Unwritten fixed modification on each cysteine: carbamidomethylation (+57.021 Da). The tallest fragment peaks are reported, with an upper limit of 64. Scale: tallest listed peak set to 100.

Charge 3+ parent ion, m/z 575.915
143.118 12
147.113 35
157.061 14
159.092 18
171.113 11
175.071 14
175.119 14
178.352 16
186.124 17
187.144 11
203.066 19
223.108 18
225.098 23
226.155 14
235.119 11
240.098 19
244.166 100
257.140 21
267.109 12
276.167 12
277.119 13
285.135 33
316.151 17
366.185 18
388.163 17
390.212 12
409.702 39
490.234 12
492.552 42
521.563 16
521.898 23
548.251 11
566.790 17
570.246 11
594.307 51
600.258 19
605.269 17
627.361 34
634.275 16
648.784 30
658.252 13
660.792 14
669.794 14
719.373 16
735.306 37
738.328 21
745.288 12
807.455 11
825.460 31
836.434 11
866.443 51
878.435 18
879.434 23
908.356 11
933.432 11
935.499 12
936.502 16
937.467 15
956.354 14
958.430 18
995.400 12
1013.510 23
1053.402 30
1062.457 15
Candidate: YSHEFEDSHGFGWK, probability 99%
Modified residues: none; Formula: C80H100N20O24; Calculated monoisotopic mass: 1724.7219 Da; Share of listed intensity explained: 31%; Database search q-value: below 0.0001; Order not shown by the fragments: G10-F11, G12-W13
Fragment annotation: [(594.31, "y(5)+"), (492.55, "y(12)+++"), (409.70, "y(7)++"), (147.11, "y(1)+"), (521.90, "y(13)+++ M+1"), (738.33, "y(12)++"), (223.11, "a(2)+"), (366.19, "y(6)++"), (159.09, "W immonium"), (605.27, "y(10)++"), (388.16, "b(3)+"), (521.56, "y(13)+++"), (1062.46, "y(9)+"), (660.79, "y(11)-H2O++"), (669.79, "y(11)++"), (390.21, "y(3)+"), (908.36, "b(7)+"), (570.25, "prec-NH3+++"), (933.43, "y(8)+")]

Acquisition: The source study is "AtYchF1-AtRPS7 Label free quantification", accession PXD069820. This sample is of Arabidopsis thaliana origin. Experimental condition: material: whole seedlings; time: 11 days old. Cleaved with trypsin. Fragmentation: HCD; instrument: Orbitrap Fusion Lumos.